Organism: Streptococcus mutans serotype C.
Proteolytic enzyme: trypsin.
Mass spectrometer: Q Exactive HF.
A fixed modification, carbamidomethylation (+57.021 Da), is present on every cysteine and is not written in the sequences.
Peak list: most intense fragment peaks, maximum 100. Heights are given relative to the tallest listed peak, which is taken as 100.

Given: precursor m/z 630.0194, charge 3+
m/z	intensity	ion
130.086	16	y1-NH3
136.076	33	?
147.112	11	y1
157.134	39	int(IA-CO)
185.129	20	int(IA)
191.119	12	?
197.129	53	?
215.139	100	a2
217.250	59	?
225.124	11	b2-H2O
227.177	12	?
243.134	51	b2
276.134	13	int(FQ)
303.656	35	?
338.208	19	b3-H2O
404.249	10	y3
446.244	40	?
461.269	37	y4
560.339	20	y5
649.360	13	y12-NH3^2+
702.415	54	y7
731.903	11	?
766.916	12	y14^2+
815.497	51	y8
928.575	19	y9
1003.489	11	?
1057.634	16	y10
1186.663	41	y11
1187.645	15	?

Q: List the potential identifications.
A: {"ELIAFQEEIIAAVGKEK": "high"}

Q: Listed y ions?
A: y1, y3, y4, y5, y7, y8, y9, y10, y11 and y14.